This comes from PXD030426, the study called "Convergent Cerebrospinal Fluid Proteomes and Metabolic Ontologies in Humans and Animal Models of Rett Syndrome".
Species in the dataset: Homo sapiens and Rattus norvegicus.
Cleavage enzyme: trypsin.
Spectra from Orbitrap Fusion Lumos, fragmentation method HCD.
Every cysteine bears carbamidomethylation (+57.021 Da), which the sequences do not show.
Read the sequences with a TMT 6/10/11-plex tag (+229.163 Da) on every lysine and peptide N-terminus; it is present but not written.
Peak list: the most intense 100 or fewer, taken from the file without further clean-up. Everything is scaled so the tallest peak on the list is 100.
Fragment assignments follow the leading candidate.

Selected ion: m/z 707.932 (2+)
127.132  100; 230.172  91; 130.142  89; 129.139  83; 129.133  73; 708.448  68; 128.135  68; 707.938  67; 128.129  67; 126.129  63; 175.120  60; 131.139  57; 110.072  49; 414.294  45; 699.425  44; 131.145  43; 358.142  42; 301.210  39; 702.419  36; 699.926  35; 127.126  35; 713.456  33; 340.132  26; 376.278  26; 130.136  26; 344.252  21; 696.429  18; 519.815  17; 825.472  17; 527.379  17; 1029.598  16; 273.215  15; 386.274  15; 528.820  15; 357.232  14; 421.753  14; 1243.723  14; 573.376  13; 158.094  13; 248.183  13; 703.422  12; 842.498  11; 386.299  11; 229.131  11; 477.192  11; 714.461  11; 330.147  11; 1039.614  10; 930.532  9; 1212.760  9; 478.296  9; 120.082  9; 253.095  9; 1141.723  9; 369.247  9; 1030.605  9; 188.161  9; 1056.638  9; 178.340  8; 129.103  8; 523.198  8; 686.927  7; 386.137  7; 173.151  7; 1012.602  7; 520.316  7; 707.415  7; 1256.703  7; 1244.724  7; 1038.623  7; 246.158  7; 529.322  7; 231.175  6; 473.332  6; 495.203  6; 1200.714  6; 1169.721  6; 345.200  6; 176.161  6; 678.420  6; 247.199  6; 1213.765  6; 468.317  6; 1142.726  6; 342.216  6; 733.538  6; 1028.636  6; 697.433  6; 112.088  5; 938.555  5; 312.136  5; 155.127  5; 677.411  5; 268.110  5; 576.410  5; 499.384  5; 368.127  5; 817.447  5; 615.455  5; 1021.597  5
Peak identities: y1 (175.120), y2 (246.158), y5 (573.376), y6 (702.419), y7 (817.447), y8 (930.532), y9 (1029.598), b1 (386.274), b4 (713.456), b5 (842.498), b5^2 (421.753), b6^2 (478.296), b7 (1056.638), b7^2 (528.820), b8 (1169.721), y1-NH3 (158.094), y2-NH3 (229.131), y3-NH3 (342.216), b2-NH3 (468.317), b4-NH3 (696.429), b5-NH3 (825.472), b6-NH3 (938.555), b7-H2O (1038.623), b7-NH3 (1039.614), b7-H2O^2 (519.815), a7 (1028.636), a8 (1141.723), prec-NH3^2 (699.425), prec^2 (707.938), immonium R-NH3 (112.088), cleaved tag (230.172), tag reporter (126.129), tag reporter (127.126), tag reporter (127.132), tag reporter (128.129), tag reporter (128.135), tag reporter (129.133), tag reporter (129.139), tag reporter (130.136), tag reporter (130.142), tag reporter (131.139), tag reporter (131.145), cleaved tag+i (231.175), b7-H2O^2+i (520.316), b7^2+i (529.322), b4-NH3+i (697.433), prec-NH3^2+i (699.926), y6+i (703.422), b4+i (714.461), y9+i (1030.605), a8+i (1142.726)
Candidate sequences: {"RVLDELTLAR": "99%"}
Calculated mass: 1413.8507 Da
Matched intensity: 68%
Bonds covered: 9 of 9
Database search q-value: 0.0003
Residues whose order the peaks leave open: none